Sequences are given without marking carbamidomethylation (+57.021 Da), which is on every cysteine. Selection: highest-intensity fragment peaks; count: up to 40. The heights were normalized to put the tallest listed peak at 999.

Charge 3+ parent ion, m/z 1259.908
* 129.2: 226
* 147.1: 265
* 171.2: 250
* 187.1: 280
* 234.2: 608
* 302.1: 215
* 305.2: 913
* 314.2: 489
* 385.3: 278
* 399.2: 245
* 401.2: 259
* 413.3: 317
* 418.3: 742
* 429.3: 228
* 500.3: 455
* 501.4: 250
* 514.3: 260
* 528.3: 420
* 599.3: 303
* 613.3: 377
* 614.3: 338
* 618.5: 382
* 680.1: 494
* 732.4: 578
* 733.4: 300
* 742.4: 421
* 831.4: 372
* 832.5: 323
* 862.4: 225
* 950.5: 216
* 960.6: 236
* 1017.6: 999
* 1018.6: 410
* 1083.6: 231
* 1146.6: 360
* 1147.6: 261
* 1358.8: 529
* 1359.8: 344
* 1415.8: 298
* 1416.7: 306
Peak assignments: 147.1 y1, 234.2 y2, 305.2 y3, 418.3 y4, 618.5 y6, 732.4 y7, 831.4 y8, 960.6 y9, 1017.6 y10, 1146.6 y11, 1358.8 y13, 680.1 y13²⁺, 1415.8 y14, 314.2 b3, 413.3 b4, 528.3 b5, 599.3 b6, 1083.6 b10, 129.2 y1-H2O, 401.2 y4-NH3, 514.3 y5-NH3, 171.2 a2, 385.3 a4, 733.4 y7 13C, 1018.6 y10 13C, 1147.6 y11 13C, 1416.7 y14 13C
Ranking:
1. VVDVDALENQFEDEQGEDVGSSGPDEGEVNSLLASK (firm, 99%)
PTMs: none
Formula: C157H245N41O67
Backbone bonds with an ion: 17 of 35
Protein: Actin-related protein 2/3 complex subunit 5 (A0A913XMZ9)
Residues whose order the peaks leave open: V1-D3, L7-Q10, F11-S22, P24-D25, S31-L32

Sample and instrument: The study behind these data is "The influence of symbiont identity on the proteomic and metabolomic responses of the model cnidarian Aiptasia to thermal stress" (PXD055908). This sample is of Exaiptasia diaphana origin. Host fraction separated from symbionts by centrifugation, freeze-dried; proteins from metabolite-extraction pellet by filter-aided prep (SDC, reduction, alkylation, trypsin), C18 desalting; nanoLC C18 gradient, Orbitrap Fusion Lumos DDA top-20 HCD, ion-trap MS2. Conditions of this sample: material: host tissue fraction (symbionts removed). The digest was prepared with trypsin. Spectra from Orbitrap Fusion Lumos, fragmentation method HCD. Expect fragment mass errors of up to 0.5 m/z.